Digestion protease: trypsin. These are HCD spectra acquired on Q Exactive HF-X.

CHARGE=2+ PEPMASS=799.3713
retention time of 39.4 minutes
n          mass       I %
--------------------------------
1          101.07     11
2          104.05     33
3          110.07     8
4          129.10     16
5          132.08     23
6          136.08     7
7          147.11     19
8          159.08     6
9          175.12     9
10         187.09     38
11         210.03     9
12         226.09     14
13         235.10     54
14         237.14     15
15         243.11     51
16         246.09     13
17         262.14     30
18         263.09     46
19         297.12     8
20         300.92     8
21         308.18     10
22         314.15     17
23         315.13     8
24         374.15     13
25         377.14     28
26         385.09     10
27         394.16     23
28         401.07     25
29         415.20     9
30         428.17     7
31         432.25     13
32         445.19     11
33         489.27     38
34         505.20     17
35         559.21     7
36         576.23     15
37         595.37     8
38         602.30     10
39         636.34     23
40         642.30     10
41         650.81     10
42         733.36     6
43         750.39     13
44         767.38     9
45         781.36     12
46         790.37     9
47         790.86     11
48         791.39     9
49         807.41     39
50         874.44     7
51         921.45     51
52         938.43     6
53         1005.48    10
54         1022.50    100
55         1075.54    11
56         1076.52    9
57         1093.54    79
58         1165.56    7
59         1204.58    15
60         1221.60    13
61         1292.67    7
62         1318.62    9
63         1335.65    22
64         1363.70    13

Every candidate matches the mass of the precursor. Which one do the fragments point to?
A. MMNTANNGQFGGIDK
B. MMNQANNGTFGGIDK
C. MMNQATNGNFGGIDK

Choose C, MMNQATNGNFGGIDK. Matching the b and y ions to the spectrum gives 9 for A, 13 for B and 16 for C.

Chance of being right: 99%
Matched peaks: immonium Q = 101.07, immonium M = 104.05, y1-H2O = 129.10, y1 = 147.11, a2 = 235.10, int. NQ = 243.11, int. MN = 246.09, y2 = 262.14, b2 = 263.09, int. NQA = 314.15, int. MNQ = 374.15, b3 = 377.14, int. NQAT = 415.20, y4 = 432.25, int. MNQA = 445.19, y5 = 489.27, b4 = 505.20, b5-NH3 = 559.21, b5 = 576.23, y12-H2O^2+ = 602.30, y6 = 636.34, y7-NH3 = 733.36, y7 = 750.39, parent-H2O^2+ = 790.37, parent-NH3^2+ = 790.86, y8 = 807.41, y9 = 921.45, y10-NH3 = 1005.48, y10 = 1022.50, y11-H2O = 1075.54, y11-NH3 = 1076.52, y11 = 1093.54, y12-NH3 = 1204.58, y12 = 1221.60, y13-NH3 = 1318.62, y13 = 1335.65